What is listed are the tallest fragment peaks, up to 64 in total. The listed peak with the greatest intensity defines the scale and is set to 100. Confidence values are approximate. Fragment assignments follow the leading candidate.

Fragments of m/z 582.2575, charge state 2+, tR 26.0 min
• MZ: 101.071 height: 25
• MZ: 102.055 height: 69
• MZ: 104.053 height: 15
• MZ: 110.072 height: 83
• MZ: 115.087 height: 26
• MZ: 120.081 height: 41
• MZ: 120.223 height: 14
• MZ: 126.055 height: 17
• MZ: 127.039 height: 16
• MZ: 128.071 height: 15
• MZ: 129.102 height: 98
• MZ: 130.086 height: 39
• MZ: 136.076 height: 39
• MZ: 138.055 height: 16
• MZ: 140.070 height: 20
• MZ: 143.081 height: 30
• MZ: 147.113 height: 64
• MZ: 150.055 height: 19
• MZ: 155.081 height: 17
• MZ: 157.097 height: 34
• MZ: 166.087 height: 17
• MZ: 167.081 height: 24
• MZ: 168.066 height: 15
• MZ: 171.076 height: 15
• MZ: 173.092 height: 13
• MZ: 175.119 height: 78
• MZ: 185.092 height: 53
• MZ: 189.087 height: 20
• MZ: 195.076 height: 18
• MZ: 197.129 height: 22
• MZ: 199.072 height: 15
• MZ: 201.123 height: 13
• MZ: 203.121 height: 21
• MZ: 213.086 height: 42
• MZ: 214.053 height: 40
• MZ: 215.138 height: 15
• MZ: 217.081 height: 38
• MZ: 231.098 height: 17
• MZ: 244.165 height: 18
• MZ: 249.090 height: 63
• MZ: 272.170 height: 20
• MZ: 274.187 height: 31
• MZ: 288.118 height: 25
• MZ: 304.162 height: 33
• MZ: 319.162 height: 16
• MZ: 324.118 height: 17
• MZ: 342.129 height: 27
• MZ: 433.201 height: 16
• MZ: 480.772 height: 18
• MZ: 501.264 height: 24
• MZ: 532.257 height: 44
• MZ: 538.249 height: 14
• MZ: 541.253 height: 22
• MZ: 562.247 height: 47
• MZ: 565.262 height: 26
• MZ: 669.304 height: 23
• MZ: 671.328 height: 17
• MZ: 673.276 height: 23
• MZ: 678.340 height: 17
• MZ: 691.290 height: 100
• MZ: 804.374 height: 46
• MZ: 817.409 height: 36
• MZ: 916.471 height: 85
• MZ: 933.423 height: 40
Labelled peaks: 102.06 (a1), 175.12 (y1), 213.09 (b2-H2O), 231.10 (b2), 304.16 (y2), 342.13 (b3-H2O), 433.20 (y3), 562.25 (y4), 673.28 (y5-H2O), 691.29 (y5), 804.37 (y6), 933.42 (y7)
Interpretation: ETEIEEEER
Certainty: 0.99
Next best: none
Formula: C46H74N12O23 | Organism: Drosophila melanogaster | Stretches of unproven order: E1-T2

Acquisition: Source organism: Drosophila melanogaster. Digestion of the proteins employed trypsin. Instrument: Q Exactive, HCD.